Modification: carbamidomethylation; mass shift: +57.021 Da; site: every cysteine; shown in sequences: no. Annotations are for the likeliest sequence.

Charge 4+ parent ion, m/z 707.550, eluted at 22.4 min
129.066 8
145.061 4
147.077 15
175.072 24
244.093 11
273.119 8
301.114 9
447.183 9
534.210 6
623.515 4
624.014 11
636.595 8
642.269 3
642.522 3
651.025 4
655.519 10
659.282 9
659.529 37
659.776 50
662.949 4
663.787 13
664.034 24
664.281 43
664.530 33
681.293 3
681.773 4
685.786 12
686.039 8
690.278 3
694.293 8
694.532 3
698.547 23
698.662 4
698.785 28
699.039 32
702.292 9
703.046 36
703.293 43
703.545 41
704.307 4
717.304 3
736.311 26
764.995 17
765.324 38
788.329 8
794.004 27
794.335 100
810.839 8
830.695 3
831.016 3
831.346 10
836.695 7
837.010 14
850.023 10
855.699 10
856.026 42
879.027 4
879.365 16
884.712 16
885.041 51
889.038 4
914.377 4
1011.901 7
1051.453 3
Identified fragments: y23+++ (794.335) | y26+++ (885.041) | y26++++ M+1 (664.281) | prec-NH3++++ (703.293) | y25+++ (856.026) | prec-NH3++++ M+1 (703.545) | y22+++ (765.324) | prec-H2O++++ (703.046) | y26++++ M+2 (664.530) | y21+++ (736.311) | b2+ (175.072) | y26++++ (664.034) | y17++ (879.365) | a2+ (147.077) | b25+++ (837.010) | y27++++ (685.786) | b3-H2O+ (244.093) | b5+ (447.183) | b4-H2O+ (301.114) | internal SGQ (273.119) | y27++++ M+1 (686.039) | y16++ (810.839) | b6+ (534.210) | internal SG (145.061) | y19+++ (662.949) | y25++++ M+1 (642.522) | y9+ (1051.453) | y20+++ (717.304) | y25++++ (642.269)
Proposed sequence: SSSGQSSGYTQHGSGSGHSSSYEQ(deam)HGSR
P(correct): 50%
Competing matches: SSSGQSSGYTQHGSGSGHSSSYEQHGSR with an M+1 precursor - 40%
Source protein: Hornerin (HRNR, Q86YZ3) | Position in protein: 936-963 | Taxon: Homo sapiens | Measured neutral mass: 2826.171 Da

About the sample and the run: The sample under study is from Homo sapiens. Proteins were cut into peptides with trypsin. Fragmentation mode: HCD.